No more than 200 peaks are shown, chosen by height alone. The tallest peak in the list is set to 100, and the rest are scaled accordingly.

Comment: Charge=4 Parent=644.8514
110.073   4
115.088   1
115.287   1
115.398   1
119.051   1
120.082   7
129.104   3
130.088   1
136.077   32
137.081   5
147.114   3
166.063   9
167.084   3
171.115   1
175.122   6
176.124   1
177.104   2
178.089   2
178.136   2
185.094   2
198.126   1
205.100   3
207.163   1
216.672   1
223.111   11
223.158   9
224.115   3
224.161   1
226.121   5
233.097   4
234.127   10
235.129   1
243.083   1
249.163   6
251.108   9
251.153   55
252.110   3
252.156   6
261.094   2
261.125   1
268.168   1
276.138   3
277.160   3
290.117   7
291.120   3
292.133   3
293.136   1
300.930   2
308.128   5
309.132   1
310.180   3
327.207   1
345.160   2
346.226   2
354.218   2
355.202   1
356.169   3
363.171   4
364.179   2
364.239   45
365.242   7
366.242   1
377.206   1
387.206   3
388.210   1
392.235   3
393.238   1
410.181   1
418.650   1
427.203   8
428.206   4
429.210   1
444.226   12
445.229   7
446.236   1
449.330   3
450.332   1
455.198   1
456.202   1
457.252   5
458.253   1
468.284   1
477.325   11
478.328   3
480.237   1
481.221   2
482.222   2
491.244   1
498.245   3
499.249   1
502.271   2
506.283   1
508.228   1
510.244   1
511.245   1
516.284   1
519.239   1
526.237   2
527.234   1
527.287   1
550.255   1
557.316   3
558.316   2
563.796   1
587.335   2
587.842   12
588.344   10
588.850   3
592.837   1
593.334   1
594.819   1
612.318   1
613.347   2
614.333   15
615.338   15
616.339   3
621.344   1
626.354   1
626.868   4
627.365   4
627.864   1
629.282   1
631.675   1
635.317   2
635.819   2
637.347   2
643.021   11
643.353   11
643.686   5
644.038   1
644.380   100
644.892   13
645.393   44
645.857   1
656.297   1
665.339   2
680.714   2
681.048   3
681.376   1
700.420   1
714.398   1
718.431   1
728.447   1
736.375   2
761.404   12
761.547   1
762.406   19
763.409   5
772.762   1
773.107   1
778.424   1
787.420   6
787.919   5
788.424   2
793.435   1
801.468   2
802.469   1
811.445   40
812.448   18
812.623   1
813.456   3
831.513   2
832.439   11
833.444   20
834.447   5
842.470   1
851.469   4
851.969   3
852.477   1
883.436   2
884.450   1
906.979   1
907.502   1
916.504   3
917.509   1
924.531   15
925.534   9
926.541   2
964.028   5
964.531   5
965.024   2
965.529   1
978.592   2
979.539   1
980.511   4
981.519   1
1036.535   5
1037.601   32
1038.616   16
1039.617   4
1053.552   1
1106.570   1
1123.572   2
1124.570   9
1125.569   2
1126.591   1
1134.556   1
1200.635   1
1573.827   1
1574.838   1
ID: EMLYIPQKPYLFHDTLANNIR
ID confidence: probable
Chemical formula: C119H182N30O32S
Monoisotopic mass: 2575.3257 Da
Error: +19.7 ppm
Explained intensity: 17%
Backbone bonds with an ion: 12 of 20
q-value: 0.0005
From protein: Thiol reductant ABC exporter subunit CydD (cydD, A0AAW9JNL5)
Position in protein: 412-432
Protein's organism: Carnobacterium maltaromaticum
Observed mass: 2575.376 Da
Residues the ladder does not order: E1-M2, L3-Y4, P6-Q7, P9-L11, A17-I20
Peak identities: {"136.08": "immonium Y", "762.41": "b12 2+", "643.02": "y16 3+", "643.35": "y16 3+ 13C", "120.08": "immonium F", "787.42": "y13 2+", "175.12": "y1", "787.92": "y13 2+ 13C", "643.69": "y16 3+ 13C2", "964.53": "y16 2+ 13C", "137.08": "immonium Y 13C", "964.03": "y16 2+", "1036.54": "y9-NH3", "233.10": "a2", "110.07": "immonium H", "851.47": "y14 2+", "356.17": "b3-H2O", "392.24": "y7-H2O 2+", "916.50": "y8", "851.97": "y14 2+ 13C", "681.05": "y17 3+ 13C", "502.27": "b8 2+", "801.47": "y7", "680.71": "y17 3+", "788.42": "y13 2+ 13C2", "587.34": "y5", "261.09": "b2", "519.24": "b4-H2O", "1053.55": "y9", "802.47": "y7 13C", "527.29": "y9 2+", "917.51": "y8 13C", "1573.83": "y13", "852.48": "y14 2+ 13C2", "243.08": "b2-H2O", "1200.64": "y10", "700.42": "y6", "176.12": "y1 13C", "1574.84": "y13 13C", "842.47": "y14-H2O 2+", "772.76": "y19 3+", "906.98": "y15-NH3 2+"}
Looks chimeric with: LHLIPSGIFYK, charge 2, m/z 644.39; its peaks: y1 147.11, b2 251.15, y2 310.18, b3 364.24, y3 457.25, b4 477.33, b7 718.43, y7 811.45, y8 924.53, b9 978.59

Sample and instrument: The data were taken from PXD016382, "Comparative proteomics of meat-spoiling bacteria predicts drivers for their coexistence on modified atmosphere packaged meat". Sample details: material: bacterial cells; medium: meat simulation medium; time: exponential growth phase. Proteins were digested with trypsin. Acquired on Q Exactive HF-X with HCD.